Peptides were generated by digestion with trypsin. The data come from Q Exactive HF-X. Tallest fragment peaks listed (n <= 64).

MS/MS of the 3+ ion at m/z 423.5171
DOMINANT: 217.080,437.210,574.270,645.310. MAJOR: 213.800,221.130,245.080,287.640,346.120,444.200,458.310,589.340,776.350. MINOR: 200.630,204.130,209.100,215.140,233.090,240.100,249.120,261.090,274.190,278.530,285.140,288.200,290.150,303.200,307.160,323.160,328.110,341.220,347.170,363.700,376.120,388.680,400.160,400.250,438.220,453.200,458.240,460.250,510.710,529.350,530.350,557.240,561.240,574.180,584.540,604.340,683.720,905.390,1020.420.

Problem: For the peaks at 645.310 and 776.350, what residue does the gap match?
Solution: Spacing 131.040 -> methionine (M), residue mass 131.040.

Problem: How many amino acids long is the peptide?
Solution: 10 residues.

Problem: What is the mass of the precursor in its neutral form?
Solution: The calculation (m/z − 1.00728) × 3 returns 1267.529 Da.

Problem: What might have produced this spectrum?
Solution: FTDEMAHFDR - confident

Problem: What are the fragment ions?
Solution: 217.080: int(TD) | 221.130: a2 | 249.120: b2 | 261.090: int(EM) | 287.640: y4(2+) | 290.150: y2 | 323.160: y5(2+) | 376.120: int(DEM) | 388.680: y6(2+) | 400.160: int(HFD) | 437.210: y3 | 444.200: y7-18(2+) | 453.200: y7(2+) | 510.710: y8(2+) | 557.240: y4-17 | 561.240: y9(2+) | 574.270: y4 | 645.310: y5 | 776.350: y6 | 905.390: y7 | 1020.420: y8

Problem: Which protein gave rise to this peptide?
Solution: Catalase (Cat, P04762), residues 57 to 66 (not unique: other genes encoding it, 1).

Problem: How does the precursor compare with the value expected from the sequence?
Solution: A theoretical m/z of 423.5170 puts the error at +0.2 ppm.